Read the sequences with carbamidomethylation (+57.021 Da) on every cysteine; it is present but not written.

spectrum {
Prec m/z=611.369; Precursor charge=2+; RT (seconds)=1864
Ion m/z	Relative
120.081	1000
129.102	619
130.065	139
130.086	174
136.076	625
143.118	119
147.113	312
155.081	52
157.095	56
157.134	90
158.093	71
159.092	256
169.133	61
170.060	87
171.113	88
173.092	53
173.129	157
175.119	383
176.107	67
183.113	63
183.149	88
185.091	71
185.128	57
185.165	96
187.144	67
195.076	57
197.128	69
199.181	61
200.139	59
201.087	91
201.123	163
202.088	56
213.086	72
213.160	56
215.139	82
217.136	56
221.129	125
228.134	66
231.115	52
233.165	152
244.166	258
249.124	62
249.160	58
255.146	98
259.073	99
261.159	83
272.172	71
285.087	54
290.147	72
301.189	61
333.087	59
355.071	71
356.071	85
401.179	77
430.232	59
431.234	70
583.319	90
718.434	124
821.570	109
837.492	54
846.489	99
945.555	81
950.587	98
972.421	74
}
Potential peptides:
1. RDEPILLLPR: 90%
Modified residues: none | Elemental formula: C55H96N16O15 | Explained intensity: 12% | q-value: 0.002
Interpreted peaks:
| m/z | ion |
|---|---|
| 175.119 | y1+ |
| 272.172 | y2+ |
| 821.570 | y7+ |
| 950.587 | y8+ |
| 401.179 | b3+ |
| 837.492 | b7+ |
| 158.093 | y1-NH3+ |
| 255.146 | y2-NH3+ |

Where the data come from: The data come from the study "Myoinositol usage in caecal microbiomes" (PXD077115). This sample is of Gallus gallus origin. Sample conditions: material: enrichment culture cell pellet from caecal digesta; treatment: 13C-labelled myo-inositol, 1 mM; dose: 1 mM; time: 8 hour incubation; medium: anaerobic minimal medium, 39 °C. Protease for the digest: trypsin. Fragmentation by HCD; spectra measured on Q Exactive HF.